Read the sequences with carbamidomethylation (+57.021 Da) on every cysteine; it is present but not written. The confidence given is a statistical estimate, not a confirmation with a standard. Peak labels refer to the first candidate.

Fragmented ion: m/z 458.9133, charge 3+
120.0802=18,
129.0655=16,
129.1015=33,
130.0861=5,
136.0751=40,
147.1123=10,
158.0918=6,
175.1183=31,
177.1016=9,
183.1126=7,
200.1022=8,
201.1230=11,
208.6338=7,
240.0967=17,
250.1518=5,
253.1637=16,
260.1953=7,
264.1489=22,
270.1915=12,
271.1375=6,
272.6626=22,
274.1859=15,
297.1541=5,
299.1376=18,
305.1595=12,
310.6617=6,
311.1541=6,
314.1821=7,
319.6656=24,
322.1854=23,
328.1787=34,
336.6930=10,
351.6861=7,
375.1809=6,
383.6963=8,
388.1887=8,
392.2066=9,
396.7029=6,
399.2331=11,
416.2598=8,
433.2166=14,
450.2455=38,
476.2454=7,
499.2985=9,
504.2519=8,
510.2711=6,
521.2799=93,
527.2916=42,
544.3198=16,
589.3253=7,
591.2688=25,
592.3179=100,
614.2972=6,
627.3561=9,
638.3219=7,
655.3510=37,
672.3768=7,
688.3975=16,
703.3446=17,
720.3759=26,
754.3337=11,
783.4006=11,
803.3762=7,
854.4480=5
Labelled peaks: [(592.3179, "y5"), (521.2799, "y4"), (527.2916, "b4"), (450.2455, "y3"), (655.3510, "b5"), (328.1787, "b5^2+"), (175.1183, "y1"), (720.3759, "y6"), (319.6656, "b5-17^2+"), (322.1854, "y2"), (264.1489, "b4^2+"), (120.0802, "imm. F"), (703.3446, "y6-17"), (253.1637, "b2-17"), (433.2166, "y3-17"), (270.1915, "b2"), (305.1595, "y2-17"), (783.4006, "b6"), (399.2331, "b3"), (627.3561, "a5"), (499.2985, "a4"), (392.2066, "b6^2+"), (504.2519, "y4-17"), (200.1022, "int(QA)"), (383.6963, "b6-17^2+"), (638.3219, "b5-17"), (158.0918, "y1-17"), (271.1375, "int(QAA)"), (510.2711, "b4-17"), (854.4480, "b7")]
Best hit: LREQQQAAQFR (99%)
Mods: none | Precursor mass error: +1.2 ppm | Explained intensity: 63% | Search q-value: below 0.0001 | Species: Caenorhabditis elegans | Observed mass: 1373.718 Da

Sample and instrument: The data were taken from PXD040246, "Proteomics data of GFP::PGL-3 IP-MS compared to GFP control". This sample is of Caenorhabditis elegans origin. Recorded for this sample: material: embryos; treatment: heat stress (26 °C); extract: GFP-Trap immunoprecipitation. Digest: trypsin. The spectra come from Orbitrap Exploris 480, and fragmentation was by HCD.